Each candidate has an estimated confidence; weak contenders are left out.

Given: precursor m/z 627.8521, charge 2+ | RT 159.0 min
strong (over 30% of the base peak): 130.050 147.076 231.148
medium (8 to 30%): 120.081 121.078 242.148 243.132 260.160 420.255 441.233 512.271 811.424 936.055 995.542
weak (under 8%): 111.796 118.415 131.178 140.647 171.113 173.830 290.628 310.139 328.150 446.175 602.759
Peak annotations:
147.076: y1 +Q
260.160: y2 +I
171.113: b2 +IG
242.148: b3 +A
811.424: b8
995.542: b10 +LA
130.050: y1-17
243.132: y2-17
310.139: int(EPT-18)
328.150: int(EPT)
441.233: int(LEPT)
512.271: int(PTELA)
Peptide matches:
1) IGALEPTELAIQ 0.85
2) something else 0.15
Formula: C56H95N13O19
Theoretical neutral mass: 1253.6867 Da
Intensity explained: 68%
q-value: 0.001
Neutral mass: 1253.690 Da
Order not fixed by the main ion series: I1-G2, L4-E8, L9-A10

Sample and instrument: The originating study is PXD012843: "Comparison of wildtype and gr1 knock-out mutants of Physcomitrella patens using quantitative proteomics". Sample origin: Physcomitrium patens. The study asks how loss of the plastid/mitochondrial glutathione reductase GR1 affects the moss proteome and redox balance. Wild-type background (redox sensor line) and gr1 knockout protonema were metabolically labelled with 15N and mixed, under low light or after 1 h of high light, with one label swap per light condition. Proteolysis: trypsin. Peptides were fragmented with HCD and the spectra were recorded on Q Exactive.